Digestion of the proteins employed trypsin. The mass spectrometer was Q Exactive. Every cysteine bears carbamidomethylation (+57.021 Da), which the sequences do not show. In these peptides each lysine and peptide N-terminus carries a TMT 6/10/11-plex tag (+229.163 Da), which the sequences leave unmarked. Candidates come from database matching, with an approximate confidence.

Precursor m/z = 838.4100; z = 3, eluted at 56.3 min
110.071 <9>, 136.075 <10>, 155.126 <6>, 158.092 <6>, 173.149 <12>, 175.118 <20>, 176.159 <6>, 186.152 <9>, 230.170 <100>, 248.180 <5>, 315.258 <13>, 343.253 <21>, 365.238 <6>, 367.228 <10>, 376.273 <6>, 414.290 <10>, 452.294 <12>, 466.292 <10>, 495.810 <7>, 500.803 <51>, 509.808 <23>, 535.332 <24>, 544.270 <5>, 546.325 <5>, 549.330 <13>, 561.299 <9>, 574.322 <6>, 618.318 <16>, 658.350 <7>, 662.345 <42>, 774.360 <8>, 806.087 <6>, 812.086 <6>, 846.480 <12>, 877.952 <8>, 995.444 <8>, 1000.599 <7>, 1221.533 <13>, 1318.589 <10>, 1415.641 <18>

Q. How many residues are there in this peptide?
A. Residue count: 18.

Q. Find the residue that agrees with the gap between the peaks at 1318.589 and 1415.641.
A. Spacing 97.052 -> proline (P), residue mass 97.053.

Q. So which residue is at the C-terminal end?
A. R, arginine.

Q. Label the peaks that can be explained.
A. 175.118 = y1 +R; 561.299 = y5; 662.345 = y6 +T; 995.444 = y9 +SMD; 1221.533 = y11 +PE; 1318.589 = y12 +P; 1415.641 = y13 +P; 343.253 = b1 +I; 414.290 = b2 +A; 574.322 = b3 +C; 466.292 = b4(2+) +K; 158.092 = y1-17; 544.270 = y5-17; 1000.599 = b5-98; 500.803 = b5-98(2+); 549.330 = b6-98(2+); 315.258 = a1; 546.325 = a3; 230.170 = intact tag

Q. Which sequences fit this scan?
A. IACKS(+79.97)PPPESMDTPTSTR
Match confidence: confident, 99%
Could also be: none found

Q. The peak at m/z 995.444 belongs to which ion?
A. Assignment for m/z 995.444: y9, i.e. the last 9 residues (SMDTPTSTR), charge 1+.

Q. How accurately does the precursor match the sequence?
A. By calculation the m/z is 838.4109, which means an error of -1.1 ppm.

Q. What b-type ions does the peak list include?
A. b1, b2, b3 and b4.